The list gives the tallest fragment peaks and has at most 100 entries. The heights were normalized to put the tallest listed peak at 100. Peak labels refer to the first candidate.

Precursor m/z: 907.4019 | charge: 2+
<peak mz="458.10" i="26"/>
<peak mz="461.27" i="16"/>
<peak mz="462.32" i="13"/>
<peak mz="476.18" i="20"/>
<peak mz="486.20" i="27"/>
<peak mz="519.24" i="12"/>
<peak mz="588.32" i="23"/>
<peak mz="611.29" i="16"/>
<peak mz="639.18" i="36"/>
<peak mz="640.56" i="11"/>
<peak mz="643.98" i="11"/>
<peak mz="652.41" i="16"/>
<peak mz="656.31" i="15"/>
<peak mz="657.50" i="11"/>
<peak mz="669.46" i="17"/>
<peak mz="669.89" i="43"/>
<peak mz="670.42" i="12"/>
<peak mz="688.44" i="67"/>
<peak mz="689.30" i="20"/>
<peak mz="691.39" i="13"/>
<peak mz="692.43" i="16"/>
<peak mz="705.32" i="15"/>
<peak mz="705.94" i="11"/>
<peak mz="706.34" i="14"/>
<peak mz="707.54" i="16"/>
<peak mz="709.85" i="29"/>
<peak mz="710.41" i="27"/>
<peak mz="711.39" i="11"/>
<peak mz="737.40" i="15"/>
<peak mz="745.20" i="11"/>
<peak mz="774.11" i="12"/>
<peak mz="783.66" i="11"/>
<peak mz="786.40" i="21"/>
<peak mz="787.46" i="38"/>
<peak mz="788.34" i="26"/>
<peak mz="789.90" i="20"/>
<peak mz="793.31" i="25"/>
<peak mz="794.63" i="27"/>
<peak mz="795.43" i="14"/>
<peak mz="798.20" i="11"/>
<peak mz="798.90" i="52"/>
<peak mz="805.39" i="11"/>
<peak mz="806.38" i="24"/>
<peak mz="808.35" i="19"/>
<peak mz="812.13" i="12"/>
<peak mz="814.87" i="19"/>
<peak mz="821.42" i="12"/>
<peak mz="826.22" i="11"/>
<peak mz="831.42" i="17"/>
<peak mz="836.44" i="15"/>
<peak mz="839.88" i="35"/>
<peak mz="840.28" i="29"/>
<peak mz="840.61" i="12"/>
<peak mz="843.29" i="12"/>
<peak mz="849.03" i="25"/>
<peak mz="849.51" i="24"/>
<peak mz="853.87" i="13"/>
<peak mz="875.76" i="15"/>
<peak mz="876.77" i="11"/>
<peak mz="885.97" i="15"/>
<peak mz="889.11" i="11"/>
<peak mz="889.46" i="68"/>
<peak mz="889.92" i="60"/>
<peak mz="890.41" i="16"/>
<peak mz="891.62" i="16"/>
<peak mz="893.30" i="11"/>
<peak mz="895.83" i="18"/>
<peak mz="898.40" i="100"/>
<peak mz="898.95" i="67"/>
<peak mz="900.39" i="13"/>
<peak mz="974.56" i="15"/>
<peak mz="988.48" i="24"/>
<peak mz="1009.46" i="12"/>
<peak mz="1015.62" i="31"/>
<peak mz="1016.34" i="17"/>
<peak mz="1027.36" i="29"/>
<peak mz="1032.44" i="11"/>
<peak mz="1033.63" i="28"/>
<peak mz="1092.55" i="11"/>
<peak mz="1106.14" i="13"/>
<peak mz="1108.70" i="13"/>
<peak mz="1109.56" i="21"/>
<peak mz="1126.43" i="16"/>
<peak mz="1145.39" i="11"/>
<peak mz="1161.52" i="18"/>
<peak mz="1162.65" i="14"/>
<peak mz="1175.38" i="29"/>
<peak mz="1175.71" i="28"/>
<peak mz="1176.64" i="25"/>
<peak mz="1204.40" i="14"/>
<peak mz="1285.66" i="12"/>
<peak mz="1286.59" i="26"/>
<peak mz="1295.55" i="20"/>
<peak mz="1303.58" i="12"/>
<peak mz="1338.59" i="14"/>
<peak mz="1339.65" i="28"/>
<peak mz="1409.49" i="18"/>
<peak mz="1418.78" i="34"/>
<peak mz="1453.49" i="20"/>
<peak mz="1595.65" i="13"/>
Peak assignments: 458.10: b(4)-H2O; 476.18: b(4); 486.20: y(4); 611.29: a(5); 639.18: b(5); 669.89: y(11)^2; 688.44: y(6); 689.30: y(6) M+1; 787.46: y(7); 898.40: precursor-H2O^2; 900.39: y(8); 1015.62: y(9); 1027.36: b(8); 1126.43: b(9); 1175.38: y(10); 1338.59: y(11); 1453.49: y(12)
First choice: (fo)-NAFDYC(cam)DIVTTTTHK
Posterior probability: 85%
Other contenders: something unlisted (confidence 15%)
Modified residues: formylation on the N-terminus and carbamidomethylation on C6
Elemental formula: C78H116N20O28S
Calculated mass: 1812.7989 Da
Precursor error: -5.3 ppm
Cleavages seen: 8 of 14
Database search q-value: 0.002
Species: Prymnesium parvum
Residues whose order the peaks leave open: N1-F3, T12-K15

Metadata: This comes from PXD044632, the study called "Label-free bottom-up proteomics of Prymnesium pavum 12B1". Sample: Prymnesium parvum. Recorded for this sample: strain: 12B1; material: lyophilized cell pellet; extract: tryptic peptides (urea/SDS lysate). Protease used: trypsin. MS instrument: Orbitrap Fusion | fragmentation: CID. Fragment tolerance: 0.5 m/z.